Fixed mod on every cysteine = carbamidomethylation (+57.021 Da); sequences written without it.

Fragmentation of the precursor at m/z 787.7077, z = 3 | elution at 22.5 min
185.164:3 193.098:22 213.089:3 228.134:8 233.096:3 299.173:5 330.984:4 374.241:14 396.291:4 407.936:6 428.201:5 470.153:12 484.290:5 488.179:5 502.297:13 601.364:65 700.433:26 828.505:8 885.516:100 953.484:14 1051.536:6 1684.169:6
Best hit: EEDGGFMTFGYELGQVVQQVK (probable, 90%)
Monoisotopic mass: 2360.0995 Da
Bonds covered: 6 of 20
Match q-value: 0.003
Observed mass: 2360.101 Da
Termini: one end was not made by the enzyme
Peaks accounted for:
  228.13 QV internal
  233.10 MT internal
  299.17 LGQ internal
  374.24 y3
  470.15 b5-H2O
  484.29 y4-H2O
  502.30 y4
  601.36 y5
  700.43 y6
  828.51 y7
  885.52 y8

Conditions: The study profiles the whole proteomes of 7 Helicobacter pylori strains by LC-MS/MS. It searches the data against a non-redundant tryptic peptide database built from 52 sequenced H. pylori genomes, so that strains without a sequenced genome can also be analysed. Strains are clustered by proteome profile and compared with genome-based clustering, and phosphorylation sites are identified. Recorded for this sample: organism: Helicobacter pylori. Digestion enzyme: trypsin.